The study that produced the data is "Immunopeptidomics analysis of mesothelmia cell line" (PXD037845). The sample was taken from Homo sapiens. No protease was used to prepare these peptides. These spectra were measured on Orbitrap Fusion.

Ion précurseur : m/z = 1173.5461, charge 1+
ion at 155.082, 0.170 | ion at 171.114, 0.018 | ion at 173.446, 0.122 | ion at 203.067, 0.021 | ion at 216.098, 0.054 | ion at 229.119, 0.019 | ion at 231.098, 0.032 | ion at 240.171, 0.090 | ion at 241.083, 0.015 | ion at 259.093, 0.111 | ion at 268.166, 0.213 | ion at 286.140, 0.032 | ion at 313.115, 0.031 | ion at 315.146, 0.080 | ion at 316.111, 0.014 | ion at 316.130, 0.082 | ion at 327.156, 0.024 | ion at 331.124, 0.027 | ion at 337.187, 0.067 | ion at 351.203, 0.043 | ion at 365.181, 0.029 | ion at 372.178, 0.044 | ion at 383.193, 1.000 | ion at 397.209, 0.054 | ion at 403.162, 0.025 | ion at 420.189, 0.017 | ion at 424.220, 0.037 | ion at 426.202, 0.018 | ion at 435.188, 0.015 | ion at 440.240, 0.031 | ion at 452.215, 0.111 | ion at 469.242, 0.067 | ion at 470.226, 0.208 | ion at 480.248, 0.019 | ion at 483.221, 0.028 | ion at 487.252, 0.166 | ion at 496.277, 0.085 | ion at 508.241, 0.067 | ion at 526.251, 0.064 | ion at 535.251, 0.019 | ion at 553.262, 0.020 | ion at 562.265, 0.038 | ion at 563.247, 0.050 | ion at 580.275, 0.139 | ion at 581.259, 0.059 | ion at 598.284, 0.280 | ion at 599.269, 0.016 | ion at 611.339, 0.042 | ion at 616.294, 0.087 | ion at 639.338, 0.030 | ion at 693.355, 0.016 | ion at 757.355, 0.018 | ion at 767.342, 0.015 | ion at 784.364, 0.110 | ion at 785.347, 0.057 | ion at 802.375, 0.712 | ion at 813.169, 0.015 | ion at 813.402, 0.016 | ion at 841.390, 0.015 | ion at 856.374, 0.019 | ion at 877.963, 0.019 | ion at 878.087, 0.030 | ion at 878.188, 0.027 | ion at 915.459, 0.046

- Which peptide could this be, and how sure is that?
  EELPGLDSQW [secure]

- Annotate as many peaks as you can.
  231.10 -> a2, 259.09 -> b2, 268.17 -> internal LPG, 286.14 -> internal GLD, 313.12 -> internal DSQ-H2O, 315.15 -> y2-H2O, 331.12 -> internal DSQ, 372.18 -> b3, 383.19 -> internal PGLD, 397.21 -> internal ELPG, 420.19 -> y3, 470.23 -> internal PGLDS, 508.24 -> b5-H2O, 526.25 -> b5, 598.28 -> internal PGLDSQ, 611.34 -> a6, 639.34 -> b6, 784.36 -> y7-H2O, 785.35 -> y7-NH3, 802.38 -> y7, 813.40 -> a8, 841.39 -> b8, 915.46 -> y8

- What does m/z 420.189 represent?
  The peak at m/z 420.189 belongs to y3, i.e. the last 3 residues (SQW), charge 1+.

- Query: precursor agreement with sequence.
  Error +3.3 ppm vs. calculated m/z 1173.5422.